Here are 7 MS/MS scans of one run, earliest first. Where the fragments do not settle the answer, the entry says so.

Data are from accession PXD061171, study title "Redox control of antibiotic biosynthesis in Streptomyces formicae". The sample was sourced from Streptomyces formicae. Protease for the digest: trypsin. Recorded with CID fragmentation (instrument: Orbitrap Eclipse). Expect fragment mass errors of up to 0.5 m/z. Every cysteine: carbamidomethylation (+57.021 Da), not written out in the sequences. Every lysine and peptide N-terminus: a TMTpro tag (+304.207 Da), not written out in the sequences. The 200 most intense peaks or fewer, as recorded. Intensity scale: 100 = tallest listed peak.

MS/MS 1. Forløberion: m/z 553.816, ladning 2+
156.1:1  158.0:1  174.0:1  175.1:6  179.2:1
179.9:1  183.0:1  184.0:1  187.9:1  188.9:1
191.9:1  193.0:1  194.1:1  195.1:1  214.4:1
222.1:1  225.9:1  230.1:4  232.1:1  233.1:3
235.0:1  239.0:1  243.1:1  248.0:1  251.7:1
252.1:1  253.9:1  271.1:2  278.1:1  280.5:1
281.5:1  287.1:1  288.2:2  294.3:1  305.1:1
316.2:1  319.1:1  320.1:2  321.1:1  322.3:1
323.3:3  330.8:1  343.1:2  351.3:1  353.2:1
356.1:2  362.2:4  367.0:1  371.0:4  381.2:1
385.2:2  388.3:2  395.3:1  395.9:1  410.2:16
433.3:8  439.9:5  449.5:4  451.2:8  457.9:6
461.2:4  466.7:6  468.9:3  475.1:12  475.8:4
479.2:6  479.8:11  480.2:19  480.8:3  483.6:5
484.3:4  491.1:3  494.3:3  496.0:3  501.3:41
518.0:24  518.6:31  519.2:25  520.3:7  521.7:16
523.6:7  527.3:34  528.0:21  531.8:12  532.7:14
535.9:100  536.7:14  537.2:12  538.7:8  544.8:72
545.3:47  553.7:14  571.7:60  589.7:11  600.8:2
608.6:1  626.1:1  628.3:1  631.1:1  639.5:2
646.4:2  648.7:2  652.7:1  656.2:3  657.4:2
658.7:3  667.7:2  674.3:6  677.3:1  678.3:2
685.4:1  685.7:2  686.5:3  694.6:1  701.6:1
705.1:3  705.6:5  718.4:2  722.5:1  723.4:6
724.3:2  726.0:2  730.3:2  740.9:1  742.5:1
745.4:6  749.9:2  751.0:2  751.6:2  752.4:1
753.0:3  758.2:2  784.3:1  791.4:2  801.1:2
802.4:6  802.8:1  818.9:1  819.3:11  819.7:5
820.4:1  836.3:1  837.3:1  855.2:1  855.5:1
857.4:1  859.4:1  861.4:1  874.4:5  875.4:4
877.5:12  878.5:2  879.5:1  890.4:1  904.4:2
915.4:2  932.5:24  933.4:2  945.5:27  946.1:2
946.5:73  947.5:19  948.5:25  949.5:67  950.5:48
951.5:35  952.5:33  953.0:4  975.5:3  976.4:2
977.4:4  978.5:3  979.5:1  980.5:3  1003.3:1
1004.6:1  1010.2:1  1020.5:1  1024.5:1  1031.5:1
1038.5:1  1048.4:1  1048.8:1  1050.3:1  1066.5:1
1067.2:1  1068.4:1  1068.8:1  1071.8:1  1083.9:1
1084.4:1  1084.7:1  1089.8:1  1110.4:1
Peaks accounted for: 175.1 y1 +R, 288.2 y2 +L, 674.3 y6, 745.4 y7 +A, 362.2 b1 +G, 433.3 b2 +A, 705.6 b5 +SAN, 819.3 b6 +N, 932.5 b7 +L, 385.2 y3-NH3, 802.4 b6-NH3, 915.4 b7-NH3, 544.8 prec-H2O++, 933.4 b7 isotope
Top candidate: GASANNLR
Reliability: 70%

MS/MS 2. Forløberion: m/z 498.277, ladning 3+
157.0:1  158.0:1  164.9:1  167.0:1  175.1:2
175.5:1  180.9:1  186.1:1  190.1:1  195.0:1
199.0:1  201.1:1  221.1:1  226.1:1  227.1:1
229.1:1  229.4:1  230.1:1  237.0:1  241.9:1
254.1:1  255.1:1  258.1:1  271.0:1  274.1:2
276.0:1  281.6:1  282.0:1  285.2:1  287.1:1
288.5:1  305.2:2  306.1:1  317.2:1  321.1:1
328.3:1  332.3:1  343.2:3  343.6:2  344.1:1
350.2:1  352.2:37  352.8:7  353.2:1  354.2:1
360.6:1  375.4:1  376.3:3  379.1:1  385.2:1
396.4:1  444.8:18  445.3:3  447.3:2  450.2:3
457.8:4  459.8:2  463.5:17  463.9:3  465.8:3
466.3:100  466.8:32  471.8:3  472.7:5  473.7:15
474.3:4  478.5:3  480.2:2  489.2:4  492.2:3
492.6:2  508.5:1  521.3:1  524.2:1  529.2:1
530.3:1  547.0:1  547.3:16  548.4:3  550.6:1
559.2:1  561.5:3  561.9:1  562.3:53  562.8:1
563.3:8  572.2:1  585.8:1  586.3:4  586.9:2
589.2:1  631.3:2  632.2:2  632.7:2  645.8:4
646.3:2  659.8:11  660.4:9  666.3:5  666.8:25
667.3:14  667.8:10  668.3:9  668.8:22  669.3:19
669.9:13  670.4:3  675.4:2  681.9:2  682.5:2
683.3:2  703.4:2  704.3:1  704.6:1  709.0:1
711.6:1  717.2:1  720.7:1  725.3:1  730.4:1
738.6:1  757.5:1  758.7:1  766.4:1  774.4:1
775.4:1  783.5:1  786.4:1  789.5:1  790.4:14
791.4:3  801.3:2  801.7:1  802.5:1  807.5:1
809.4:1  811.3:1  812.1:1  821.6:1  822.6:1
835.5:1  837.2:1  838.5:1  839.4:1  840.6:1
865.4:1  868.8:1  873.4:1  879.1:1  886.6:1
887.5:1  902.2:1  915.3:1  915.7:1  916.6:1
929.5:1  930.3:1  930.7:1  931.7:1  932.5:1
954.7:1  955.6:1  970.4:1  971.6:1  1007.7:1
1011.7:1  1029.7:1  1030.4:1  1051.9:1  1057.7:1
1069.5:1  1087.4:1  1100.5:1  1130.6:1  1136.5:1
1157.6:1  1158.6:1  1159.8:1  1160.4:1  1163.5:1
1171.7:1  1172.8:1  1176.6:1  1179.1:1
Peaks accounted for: 450.2 y4, 547.3 y5 +P, 703.4 y6 +R, 352.2 y6++, 466.3 y8++ +LD, 376.3 b1 +A, 447.3 b2 +A, 562.3 b3 +D, 790.4 b5 +LD, 473.7 b6++ +R, 586.3 b9++ +PGA, 659.8 b10++ +F, 548.4 y5 isotope, 704.3 y6 isotope, 791.4 b5 isotope
Top candidate: AADLDRPGAFR
Reliability: 99%
PTMs: only the fixed ones
Monoisotopic mass: 1491.8119 Da
Matched intensity: 44%
Bonds covered: 8 of 10
Residues whose order the peaks leave open: L4-D5, G8-A9

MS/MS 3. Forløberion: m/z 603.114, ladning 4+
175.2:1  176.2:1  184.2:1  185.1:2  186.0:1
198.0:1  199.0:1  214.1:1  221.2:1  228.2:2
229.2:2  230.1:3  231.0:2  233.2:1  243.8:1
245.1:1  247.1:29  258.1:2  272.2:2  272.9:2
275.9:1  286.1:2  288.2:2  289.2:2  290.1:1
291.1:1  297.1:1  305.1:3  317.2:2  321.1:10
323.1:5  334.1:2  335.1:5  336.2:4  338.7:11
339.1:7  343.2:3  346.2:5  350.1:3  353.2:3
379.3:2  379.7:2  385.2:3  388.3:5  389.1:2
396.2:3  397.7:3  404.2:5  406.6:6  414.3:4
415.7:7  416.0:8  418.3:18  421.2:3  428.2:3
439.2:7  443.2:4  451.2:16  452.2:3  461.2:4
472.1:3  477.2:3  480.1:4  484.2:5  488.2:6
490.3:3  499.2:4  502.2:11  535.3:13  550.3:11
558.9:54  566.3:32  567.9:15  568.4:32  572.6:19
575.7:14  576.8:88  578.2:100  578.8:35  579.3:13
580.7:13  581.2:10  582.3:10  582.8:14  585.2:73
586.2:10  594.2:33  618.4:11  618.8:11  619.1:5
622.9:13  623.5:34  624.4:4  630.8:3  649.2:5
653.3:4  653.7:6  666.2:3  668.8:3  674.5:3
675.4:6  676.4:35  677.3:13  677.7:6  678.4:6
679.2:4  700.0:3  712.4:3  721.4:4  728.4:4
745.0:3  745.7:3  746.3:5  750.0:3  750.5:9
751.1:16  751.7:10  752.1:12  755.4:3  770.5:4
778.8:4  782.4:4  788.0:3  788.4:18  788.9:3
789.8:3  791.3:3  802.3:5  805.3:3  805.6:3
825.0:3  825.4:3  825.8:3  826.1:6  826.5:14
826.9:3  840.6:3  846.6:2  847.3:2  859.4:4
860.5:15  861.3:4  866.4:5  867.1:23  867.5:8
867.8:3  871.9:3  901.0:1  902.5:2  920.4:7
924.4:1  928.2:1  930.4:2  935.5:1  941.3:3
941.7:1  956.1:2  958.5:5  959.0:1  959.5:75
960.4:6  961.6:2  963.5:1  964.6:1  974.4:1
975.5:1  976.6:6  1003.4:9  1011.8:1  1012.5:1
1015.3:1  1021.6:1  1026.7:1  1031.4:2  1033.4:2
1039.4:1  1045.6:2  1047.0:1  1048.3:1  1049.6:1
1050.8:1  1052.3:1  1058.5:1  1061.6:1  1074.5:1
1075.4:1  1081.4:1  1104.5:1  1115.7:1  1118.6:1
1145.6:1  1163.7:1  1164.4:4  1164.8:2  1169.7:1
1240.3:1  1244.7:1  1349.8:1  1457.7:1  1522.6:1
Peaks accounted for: nothing assigned
Top candidate: no reliable match

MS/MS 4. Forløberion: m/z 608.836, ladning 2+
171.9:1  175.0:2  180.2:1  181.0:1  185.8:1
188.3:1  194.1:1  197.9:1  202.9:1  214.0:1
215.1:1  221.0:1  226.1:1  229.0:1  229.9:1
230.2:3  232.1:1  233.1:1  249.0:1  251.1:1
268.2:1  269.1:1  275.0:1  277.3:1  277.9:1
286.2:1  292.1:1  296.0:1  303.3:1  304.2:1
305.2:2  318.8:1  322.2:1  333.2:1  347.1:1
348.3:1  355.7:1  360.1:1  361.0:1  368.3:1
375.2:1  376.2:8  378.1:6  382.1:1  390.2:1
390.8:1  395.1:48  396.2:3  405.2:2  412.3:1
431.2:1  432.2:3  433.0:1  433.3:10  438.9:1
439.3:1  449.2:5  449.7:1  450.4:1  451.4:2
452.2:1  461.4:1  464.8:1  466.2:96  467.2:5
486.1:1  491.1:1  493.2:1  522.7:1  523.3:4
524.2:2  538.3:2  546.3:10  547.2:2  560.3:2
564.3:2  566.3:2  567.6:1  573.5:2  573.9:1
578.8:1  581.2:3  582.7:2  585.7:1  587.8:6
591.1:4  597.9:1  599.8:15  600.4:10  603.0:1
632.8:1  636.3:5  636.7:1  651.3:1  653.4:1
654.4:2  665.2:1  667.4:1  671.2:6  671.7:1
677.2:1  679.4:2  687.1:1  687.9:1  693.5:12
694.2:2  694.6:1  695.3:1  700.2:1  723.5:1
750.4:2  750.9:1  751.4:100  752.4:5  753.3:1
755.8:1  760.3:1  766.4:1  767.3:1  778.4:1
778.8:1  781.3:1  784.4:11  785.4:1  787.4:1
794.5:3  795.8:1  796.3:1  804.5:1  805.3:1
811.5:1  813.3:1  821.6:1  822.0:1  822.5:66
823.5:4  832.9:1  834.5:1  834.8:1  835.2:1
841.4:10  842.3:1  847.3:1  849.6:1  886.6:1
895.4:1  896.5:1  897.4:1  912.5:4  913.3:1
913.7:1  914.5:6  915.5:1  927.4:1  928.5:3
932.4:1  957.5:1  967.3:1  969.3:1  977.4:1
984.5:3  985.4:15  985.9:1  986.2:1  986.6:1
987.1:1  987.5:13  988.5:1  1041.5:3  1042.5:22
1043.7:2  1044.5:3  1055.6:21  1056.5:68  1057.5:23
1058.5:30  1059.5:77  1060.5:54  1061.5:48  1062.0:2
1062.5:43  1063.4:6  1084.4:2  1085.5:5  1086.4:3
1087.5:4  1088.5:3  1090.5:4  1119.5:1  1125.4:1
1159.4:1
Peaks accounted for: 175.0 y1 +R, 466.2 y3 +YQ, 581.2 y4 +D, 841.4 y6 +FL, 376.2 b1 +A, 523.3 b2 +F, 636.3 b3 +L, 751.4 b4 +D, 914.5 b5 +Y, 1042.5 b6 +Q, 449.2 y3-NH3, 599.8 prec-H2O++, 467.2 y3 isotope, 752.4 b4 isotope, 842.3 y6 isotope, 915.5 b5 isotope, 1043.7 b6 isotope
Top candidate: AFLDYQR
Reliability: 85%
Also possible: QLFEYGR (5%)
PTMs: only the fixed ones
Monoisotopic mass: 1215.6573 Da
Matched intensity: 28%
Bonds covered: 6 of 6
Residues whose order the peaks leave open: none

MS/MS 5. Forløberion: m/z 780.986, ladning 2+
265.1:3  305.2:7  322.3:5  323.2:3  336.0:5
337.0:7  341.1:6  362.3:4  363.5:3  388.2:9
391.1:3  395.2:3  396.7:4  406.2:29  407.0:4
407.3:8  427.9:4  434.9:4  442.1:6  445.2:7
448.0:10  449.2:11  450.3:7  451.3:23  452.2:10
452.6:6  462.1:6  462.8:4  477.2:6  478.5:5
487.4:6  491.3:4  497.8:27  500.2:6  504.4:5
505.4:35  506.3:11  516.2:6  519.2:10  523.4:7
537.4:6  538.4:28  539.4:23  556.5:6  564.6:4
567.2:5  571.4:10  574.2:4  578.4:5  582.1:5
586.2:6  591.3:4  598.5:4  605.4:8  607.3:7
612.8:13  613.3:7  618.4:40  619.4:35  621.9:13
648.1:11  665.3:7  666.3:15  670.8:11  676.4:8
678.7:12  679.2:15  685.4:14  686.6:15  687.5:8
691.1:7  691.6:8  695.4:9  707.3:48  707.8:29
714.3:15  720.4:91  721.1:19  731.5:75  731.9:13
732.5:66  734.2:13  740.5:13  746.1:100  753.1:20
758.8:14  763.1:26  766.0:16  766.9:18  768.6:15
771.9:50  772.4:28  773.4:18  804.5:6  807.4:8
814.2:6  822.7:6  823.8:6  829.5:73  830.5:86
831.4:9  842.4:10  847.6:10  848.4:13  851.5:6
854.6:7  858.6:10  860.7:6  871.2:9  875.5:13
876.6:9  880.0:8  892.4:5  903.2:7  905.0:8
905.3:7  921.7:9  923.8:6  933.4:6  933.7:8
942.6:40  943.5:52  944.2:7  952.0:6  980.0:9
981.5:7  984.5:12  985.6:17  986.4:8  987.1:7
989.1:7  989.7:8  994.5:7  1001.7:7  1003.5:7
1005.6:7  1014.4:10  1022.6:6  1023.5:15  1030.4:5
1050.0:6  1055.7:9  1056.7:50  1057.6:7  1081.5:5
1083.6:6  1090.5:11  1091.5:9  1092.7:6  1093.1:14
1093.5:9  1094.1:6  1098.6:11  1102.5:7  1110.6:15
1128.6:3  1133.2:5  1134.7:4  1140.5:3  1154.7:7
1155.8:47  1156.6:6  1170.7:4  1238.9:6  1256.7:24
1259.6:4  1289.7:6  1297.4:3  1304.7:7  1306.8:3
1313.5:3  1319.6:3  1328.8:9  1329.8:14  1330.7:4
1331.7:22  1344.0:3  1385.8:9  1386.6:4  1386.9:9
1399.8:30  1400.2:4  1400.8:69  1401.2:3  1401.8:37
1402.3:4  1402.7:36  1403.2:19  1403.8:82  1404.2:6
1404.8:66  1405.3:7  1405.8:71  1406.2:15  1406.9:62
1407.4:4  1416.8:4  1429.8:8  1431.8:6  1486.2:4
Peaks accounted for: 451.3 y1 +K, 538.4 y2 +S, 685.4 y3 +F, 772.4 y4 +S, 829.5 y5 +G, 942.6 y6 +L, 1055.7 y7 +L, 1154.7 y8 +V, 406.2 b1 +T, 505.4 b2 +V, 618.4 b3 +L, 731.5 b4 +L, 1022.6 b7 +GSF, 487.4 b2-H2O, 847.6 a6, 771.9 prec-H2O++, 506.3 b2 isotope, 773.4 y4 isotope
Top candidate: TVLLGSFSK via the M+1 peak
Reliability: 90%
PTMs: only the fixed ones
Monoisotopic mass: 1558.9580 Da
Matched intensity: 17%
Bonds covered: 8 of 8
Residues whose order the peaks leave open: none

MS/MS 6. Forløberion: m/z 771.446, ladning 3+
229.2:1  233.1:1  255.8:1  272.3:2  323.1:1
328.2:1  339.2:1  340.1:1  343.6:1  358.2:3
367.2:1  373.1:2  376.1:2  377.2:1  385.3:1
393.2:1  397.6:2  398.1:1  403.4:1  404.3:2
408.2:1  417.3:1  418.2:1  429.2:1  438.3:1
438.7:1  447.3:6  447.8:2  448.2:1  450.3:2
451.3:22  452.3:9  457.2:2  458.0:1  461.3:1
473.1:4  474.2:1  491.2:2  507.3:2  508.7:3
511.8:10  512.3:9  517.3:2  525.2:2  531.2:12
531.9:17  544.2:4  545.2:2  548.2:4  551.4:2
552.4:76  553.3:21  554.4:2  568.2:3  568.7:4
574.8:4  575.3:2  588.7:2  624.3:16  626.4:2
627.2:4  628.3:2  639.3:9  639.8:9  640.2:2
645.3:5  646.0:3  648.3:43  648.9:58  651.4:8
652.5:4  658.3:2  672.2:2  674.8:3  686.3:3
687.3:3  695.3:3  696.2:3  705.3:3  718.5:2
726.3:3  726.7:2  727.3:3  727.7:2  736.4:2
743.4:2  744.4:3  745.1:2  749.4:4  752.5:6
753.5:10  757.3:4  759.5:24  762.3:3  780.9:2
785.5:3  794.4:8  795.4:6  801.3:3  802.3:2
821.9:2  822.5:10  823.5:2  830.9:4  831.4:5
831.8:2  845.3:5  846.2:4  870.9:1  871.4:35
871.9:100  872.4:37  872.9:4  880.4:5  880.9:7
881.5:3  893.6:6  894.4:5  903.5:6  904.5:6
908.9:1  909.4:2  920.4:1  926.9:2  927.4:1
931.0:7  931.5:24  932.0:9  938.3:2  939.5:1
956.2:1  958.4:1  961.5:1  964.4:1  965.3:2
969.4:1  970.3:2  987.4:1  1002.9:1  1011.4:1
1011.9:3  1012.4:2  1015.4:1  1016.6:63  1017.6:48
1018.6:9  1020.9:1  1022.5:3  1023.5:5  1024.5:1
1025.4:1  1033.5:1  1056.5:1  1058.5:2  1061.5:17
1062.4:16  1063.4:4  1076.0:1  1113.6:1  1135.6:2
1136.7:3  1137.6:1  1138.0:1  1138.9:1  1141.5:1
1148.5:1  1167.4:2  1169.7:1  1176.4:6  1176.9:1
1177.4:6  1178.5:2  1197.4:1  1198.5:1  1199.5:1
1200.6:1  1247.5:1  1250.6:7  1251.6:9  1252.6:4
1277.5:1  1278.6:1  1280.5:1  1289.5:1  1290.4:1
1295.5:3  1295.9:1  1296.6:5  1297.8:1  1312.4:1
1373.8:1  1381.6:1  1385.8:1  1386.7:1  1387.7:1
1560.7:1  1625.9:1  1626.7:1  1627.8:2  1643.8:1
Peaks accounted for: nothing assigned
Top candidate: not identified

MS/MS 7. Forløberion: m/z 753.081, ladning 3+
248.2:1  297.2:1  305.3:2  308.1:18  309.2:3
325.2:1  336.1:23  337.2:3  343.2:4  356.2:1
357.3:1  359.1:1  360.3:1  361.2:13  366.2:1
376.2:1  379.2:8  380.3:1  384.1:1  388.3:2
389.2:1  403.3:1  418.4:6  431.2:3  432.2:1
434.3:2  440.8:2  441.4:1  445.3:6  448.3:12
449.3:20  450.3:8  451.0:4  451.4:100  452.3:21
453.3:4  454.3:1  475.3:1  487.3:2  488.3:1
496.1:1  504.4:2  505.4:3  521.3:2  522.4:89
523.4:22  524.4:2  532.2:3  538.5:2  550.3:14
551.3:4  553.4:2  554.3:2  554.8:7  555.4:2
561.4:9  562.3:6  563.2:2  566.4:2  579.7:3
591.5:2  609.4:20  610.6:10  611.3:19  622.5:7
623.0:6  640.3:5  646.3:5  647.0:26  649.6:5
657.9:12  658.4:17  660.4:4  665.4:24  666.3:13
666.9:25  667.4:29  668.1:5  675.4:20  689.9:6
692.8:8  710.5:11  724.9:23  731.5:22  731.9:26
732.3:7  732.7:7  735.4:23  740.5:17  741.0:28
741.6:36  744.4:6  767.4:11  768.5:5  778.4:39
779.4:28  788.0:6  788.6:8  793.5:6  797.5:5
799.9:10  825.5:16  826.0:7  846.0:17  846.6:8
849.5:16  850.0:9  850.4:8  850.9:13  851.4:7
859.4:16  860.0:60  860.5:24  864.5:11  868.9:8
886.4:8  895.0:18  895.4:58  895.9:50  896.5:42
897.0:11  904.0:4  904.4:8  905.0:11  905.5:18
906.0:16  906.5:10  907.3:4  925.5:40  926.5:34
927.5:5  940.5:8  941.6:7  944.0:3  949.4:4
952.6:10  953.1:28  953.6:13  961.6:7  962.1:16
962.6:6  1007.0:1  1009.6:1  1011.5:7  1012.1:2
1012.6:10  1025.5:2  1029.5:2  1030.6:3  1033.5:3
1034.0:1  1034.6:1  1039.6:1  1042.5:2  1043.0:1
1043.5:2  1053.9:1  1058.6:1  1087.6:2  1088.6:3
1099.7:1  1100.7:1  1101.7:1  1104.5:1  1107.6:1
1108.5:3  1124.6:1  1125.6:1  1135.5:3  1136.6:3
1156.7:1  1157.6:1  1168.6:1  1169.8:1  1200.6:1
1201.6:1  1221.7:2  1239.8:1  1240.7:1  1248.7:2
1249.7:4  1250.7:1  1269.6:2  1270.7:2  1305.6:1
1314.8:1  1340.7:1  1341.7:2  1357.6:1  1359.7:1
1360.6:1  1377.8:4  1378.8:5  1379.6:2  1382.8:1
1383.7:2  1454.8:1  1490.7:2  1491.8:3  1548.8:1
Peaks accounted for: nothing assigned
Top candidate: unassigned